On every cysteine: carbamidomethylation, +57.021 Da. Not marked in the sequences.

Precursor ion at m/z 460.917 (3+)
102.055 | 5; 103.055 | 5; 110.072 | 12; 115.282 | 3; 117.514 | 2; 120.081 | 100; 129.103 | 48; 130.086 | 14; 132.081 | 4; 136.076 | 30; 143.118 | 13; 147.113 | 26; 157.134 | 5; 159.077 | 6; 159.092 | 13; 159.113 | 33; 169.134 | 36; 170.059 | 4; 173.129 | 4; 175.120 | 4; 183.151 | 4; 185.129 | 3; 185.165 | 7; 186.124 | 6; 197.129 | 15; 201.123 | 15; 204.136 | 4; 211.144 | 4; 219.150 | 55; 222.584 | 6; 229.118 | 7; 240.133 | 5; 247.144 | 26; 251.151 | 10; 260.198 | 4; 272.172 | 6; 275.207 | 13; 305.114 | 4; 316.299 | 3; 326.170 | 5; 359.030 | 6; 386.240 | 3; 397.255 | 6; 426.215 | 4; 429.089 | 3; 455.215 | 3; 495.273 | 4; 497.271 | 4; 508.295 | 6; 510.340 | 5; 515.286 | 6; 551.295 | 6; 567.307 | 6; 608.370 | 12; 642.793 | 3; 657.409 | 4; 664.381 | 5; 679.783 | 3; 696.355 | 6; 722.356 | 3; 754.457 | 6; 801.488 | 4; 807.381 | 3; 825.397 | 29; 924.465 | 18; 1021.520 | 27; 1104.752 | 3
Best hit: FVLPVEEYEKK
Certainty: secure, 99%
PTMs: none
Calculated monoisotopic mass: 1379.7337 Da
Matched intensity: 65%
Backbone bonds with an ion: 8 of 10
Order not shown by the fragments: F1-V2, Y8-E9
Ion assignments: imm. F at 120.081, a2 at 219.150, y1-H2O at 129.103, int. PV-CO at 169.134, imm. Y at 136.076, y6 at 825.397, y8 at 1021.520, b2 at 247.144, y1 at 147.113, y7 at 924.465, int. PV at 197.129, int. VE-CO at 201.123, y1-NH3 at 130.086, y2 at 275.207, int. VE at 229.118, y5 at 696.355, y4 at 567.307, int. PVE at 326.170, imm. E at 102.055, int. LP at 211.144, int. PVEE at 455.215, y3-H2O at 386.240, y6-H2O at 807.381

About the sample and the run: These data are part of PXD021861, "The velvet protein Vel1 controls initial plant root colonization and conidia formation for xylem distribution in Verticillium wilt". The sample analysed here came from Verticillium dahliae JR2. Sample conditions: strain: JR2; material: mycelium; medium: potato dextrose medium; time: 72 h growth; extract: GFP-Trap affinity pull-down. Proteins were digested with trypsin. The mass spectrometer was Q Exactive HF. Processing: isotope clusters collapsed and converted to charge 1; other peaks left as measured.